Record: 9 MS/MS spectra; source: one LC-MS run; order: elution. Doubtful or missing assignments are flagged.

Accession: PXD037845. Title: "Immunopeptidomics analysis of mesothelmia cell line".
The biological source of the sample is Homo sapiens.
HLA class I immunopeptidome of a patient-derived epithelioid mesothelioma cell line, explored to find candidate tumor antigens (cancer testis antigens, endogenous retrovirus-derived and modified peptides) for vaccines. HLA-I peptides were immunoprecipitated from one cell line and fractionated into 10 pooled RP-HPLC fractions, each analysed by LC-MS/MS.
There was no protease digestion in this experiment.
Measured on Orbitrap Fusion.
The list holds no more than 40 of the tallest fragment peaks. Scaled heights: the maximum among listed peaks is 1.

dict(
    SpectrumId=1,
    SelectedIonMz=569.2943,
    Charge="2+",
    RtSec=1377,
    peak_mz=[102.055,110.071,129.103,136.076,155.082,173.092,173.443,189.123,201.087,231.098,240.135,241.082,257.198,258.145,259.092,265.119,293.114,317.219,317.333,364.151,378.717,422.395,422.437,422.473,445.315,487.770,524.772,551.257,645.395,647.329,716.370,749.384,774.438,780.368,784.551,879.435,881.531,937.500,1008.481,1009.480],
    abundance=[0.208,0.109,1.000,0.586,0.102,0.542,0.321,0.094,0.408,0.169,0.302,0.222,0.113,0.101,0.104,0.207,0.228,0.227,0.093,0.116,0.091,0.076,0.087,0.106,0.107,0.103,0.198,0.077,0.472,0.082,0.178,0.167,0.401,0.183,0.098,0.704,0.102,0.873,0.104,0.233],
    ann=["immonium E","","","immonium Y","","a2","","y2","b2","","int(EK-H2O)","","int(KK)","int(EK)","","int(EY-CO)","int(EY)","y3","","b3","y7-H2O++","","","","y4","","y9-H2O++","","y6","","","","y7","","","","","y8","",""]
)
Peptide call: AEYEAEKKGL
Assignment confidence: 99%
Close rivals: -
PTMs: none | Theoretical neutral mass: 1136.5714 Da | Mass error: +2.4 ppm | Matched intensity: 54% | Bonds covered: 6 of 9 | Protein: Transcriptional regulator ATRX (ATRX, P46100) | Residues: 2276-2285 | Measured neutral mass: 1136.574 Da

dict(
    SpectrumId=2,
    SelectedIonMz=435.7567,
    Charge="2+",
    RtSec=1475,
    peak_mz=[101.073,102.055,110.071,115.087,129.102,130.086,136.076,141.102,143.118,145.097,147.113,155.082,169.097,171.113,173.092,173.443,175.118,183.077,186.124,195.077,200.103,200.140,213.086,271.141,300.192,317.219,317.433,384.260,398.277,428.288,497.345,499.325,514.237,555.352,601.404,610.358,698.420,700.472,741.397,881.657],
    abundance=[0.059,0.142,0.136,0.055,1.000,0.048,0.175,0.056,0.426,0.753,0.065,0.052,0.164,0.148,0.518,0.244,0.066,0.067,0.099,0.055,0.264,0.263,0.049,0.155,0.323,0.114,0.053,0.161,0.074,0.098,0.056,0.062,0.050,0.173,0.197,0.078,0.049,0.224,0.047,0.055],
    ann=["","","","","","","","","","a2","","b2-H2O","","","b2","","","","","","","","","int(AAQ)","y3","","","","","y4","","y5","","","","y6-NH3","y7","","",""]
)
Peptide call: TAAQAKPAL
Assignment confidence: 99%
Close rivals: -
PTMs: none | Theoretical neutral mass: 869.4971 Da | Mass error: +2.0 ppm | Matched intensity: 30% | Bonds covered: 4 of 8 | Protein: Treacle protein (TCOF1, Q13428) | Residues: 628-636 | Measured neutral mass: 869.499 Da

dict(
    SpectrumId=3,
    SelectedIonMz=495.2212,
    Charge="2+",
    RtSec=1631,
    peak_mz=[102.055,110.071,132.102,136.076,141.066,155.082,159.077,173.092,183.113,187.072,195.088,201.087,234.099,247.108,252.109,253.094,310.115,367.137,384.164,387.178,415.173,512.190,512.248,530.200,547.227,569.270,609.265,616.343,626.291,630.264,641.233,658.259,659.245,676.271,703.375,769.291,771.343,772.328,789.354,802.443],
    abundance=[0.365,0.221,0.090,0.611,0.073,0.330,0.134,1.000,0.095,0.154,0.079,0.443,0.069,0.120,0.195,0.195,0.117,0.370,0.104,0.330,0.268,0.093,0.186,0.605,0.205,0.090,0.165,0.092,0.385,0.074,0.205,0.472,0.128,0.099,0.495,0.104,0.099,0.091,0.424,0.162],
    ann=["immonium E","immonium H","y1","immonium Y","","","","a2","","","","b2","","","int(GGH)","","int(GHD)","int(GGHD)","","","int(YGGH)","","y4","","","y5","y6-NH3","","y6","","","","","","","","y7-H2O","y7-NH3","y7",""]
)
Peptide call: AEYGGHDQI
Assignment confidence: 99%
Close rivals: -
PTMs: none | Theoretical neutral mass: 988.4250 Da | Mass error: +2.9 ppm | Matched intensity: 54% | Bonds covered: 5 of 8 | Protein: Cleavage and polyadenylation specificity factor subunit 6 (CPSF6, Q16630) | Residues: 22-30 | Measured neutral mass: 988.428 Da

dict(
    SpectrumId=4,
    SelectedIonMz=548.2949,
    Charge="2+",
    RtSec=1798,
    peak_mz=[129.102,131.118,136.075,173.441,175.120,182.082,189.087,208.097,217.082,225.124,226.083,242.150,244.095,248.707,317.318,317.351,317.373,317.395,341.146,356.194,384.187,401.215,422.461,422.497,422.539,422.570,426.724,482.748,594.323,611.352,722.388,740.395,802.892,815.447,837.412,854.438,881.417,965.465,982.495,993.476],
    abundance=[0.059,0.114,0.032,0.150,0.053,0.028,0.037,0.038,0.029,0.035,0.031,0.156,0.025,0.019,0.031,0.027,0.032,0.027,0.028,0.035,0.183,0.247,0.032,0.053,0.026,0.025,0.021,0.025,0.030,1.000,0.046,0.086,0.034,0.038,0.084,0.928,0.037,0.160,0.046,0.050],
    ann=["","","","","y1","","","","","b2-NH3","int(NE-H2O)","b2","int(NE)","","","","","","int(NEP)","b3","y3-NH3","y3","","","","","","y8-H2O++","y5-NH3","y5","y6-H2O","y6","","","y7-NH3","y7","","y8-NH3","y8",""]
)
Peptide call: LQNEPLPER
Assignment confidence: 70%
Close rivals: LQNEPIPER, probability 30%
These differ only by I and L, which have the same mass.
Measured neutral mass: 1094.575 Da

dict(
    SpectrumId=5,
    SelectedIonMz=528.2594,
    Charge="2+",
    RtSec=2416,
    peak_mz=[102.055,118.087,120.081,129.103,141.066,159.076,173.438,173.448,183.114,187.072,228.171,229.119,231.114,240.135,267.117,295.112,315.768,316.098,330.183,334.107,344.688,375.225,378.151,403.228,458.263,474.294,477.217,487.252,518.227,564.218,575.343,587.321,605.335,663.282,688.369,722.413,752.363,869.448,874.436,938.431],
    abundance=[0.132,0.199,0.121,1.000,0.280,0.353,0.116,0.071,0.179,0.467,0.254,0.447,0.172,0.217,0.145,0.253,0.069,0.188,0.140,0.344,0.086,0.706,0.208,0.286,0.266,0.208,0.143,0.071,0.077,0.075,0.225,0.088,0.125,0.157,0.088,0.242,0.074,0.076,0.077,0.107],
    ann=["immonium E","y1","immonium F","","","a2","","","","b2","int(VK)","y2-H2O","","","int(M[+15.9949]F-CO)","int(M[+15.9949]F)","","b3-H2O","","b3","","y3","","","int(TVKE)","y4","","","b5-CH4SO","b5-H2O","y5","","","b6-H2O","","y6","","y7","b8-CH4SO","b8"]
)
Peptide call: GEM[+15.9949]FTVKEV
Assignment confidence: 99%
Close rivals: -
PTMs: oxidation on M3 | Theoretical neutral mass: 1054.5005 Da | Mass error: +3.5 ppm | Matched intensity: 60% | Bonds covered: 6 of 8 | Protein: Protein Mdm4 (MDM4, O15151) | Residues: 44-52 | Measured neutral mass: 1054.504 Da

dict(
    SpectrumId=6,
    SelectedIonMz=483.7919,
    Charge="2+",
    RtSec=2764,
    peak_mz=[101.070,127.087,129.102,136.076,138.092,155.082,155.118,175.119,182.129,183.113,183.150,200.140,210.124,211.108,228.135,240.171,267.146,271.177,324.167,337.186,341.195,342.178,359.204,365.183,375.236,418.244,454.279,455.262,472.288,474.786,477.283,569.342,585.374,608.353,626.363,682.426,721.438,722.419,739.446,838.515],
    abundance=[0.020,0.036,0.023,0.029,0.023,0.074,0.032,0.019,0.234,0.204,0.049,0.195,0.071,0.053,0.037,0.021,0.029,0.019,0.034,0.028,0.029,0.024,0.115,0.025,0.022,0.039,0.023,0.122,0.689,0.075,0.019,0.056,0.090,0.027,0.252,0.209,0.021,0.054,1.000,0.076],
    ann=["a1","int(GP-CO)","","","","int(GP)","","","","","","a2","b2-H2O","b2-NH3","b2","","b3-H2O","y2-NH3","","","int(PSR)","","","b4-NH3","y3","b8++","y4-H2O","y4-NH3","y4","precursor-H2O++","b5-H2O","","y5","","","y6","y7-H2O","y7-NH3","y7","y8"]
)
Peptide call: QVGPLPSRL
Assignment confidence: 99%
Close rivals: -
PTMs: none | Theoretical neutral mass: 965.5658 Da | Mass error: +3.5 ppm | Matched intensity: 72% | Bonds covered: 7 of 8 | Protein: Beta-glucuronidase (GUSB, P08236) | Residues: 158-166 | Measured neutral mass: 965.569 Da

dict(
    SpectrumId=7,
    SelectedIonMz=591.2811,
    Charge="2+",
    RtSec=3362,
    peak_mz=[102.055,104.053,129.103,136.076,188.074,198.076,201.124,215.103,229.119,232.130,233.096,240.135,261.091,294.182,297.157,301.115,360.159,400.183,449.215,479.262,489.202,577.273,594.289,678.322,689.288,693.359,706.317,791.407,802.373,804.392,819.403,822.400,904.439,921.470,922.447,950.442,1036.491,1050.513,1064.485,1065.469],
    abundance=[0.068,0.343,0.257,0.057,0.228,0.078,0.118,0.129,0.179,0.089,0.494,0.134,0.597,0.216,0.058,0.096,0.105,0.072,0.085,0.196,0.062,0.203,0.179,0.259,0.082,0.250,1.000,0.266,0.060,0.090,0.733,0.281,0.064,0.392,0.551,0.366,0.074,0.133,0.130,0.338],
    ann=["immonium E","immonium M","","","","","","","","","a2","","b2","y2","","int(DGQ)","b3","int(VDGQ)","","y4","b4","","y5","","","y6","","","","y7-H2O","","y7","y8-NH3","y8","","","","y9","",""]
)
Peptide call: MEVEVDGQKF
Assignment confidence: 99%
Close rivals: -
PTMs: none | Theoretical neutral mass: 1180.5434 Da | Mass error: +3.6 ppm | Matched intensity: 40% | Bonds covered: 7 of 9 | Measured neutral mass: 1180.548 Da
Looks chimeric with: REYQELMNV [z=2] - 232.130 = y2, 449.215 = b3, 577.273 = b4, 706.317 = b5, 819.403 = b6, 950.442 = b7, 1064.485 = b8

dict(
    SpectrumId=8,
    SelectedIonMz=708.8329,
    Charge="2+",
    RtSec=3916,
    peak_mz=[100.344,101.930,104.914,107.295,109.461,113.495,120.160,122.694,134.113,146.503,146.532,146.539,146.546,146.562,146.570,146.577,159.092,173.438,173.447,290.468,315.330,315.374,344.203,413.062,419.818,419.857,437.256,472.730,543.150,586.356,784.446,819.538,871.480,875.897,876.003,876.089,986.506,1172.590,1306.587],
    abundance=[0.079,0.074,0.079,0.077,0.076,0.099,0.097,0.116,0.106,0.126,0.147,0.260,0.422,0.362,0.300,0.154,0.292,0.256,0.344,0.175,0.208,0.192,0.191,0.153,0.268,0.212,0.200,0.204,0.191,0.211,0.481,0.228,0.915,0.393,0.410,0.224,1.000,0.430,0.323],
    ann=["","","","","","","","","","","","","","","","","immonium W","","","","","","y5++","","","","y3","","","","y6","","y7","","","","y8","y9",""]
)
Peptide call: DEWDSPHIVRY
Assignment confidence: 99%
Close rivals: -
PTMs: none | Theoretical neutral mass: 1415.6470 Da | Mass error: +3.0 ppm | Matched intensity: 35% | Bonds covered: 6 of 10 | Protein: Prolyl 4-hydroxylase subunit alpha-2 (P4HA2, O15460) | Residues: 331-341 | Measured neutral mass: 1415.651 Da

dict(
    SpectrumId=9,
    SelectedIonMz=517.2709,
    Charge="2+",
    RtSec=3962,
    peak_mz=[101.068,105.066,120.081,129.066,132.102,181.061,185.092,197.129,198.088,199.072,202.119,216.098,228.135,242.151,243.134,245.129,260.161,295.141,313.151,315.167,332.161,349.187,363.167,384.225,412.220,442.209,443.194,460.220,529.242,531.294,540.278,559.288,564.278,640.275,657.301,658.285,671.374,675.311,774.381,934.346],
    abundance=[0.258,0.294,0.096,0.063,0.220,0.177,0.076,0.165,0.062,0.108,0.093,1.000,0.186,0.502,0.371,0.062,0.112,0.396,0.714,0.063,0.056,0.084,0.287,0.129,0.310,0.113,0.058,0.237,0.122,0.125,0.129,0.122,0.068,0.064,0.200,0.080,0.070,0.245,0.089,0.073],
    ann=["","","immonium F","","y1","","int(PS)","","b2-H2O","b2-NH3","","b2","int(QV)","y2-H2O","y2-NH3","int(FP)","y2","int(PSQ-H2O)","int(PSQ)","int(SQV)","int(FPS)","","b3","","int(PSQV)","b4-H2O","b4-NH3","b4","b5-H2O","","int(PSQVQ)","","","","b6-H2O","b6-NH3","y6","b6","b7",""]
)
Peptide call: SQFPSQVQL
Assignment confidence: 99%
Close rivals: -
PTMs: none | Theoretical neutral mass: 1032.5240 Da | Mass error: +3.1 ppm | Matched intensity: 78% | Bonds covered: 6 of 8 | Protein: Alpha-protein kinase 2 (ALPK2, Q86TB3) | Residues: 1049-1057 | Measured neutral mass: 1032.527 Da